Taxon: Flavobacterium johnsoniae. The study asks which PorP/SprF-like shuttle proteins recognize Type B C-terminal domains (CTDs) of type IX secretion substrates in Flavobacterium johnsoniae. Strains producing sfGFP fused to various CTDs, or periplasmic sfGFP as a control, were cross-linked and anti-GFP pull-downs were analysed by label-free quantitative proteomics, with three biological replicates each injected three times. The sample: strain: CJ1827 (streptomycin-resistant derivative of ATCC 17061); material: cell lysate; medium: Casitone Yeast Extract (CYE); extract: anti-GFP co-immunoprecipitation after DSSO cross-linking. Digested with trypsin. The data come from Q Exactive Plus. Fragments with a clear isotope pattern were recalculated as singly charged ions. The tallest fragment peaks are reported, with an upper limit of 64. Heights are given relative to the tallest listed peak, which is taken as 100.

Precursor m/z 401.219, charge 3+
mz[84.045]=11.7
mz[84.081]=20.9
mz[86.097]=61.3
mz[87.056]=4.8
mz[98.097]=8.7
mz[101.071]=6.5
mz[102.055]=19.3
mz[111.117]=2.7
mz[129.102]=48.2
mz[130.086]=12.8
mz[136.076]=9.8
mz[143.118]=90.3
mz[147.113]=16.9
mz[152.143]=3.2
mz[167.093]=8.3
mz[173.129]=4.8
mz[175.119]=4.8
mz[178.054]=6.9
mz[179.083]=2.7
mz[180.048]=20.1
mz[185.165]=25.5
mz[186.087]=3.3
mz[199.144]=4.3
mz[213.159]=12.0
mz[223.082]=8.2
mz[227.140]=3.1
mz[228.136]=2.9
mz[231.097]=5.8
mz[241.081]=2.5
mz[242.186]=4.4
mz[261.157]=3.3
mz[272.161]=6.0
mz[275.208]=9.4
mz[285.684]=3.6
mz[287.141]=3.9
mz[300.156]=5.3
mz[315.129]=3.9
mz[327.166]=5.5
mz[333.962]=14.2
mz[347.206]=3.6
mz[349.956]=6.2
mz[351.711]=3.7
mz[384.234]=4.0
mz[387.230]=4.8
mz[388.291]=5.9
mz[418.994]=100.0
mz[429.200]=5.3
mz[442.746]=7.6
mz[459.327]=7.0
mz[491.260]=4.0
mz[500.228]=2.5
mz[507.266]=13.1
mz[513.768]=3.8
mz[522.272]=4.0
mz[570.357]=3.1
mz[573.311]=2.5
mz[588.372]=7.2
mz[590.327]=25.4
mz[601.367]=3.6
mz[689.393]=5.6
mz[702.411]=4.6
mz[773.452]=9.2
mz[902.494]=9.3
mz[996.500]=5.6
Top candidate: [+57.0215]-IEEANEALKK
Certainty: 45%
Also possible: IE[+57.0215]EANEALKK (confidence 30%)
Peak assignments (first sequence): 147.113 [y1], 275.208 [y2], 388.291 [y3], 459.327 [y4], 588.372 [y5], 702.411 [y6], 351.711 [y6²⁺], 773.452 [y7], 387.230 [y7²⁺], 902.494 [y8], 300.156 [b2], 429.200 [b3], 129.102 [y1-H2O], 130.086 [y1-NH3], 570.357 [y5-H2O], 285.684 [y5-H2O²⁺], 442.746 [y8-H2O²⁺], 507.266 [y9-H2O²⁺], 143.118 [a1], 272.161 [a2], 315.129 [internal EAN], 84.045 [imm. E-H2O], 84.081 [imm. K-NH3], 86.097 [imm. L/I], 87.056 [imm. N], 102.055 [imm. E]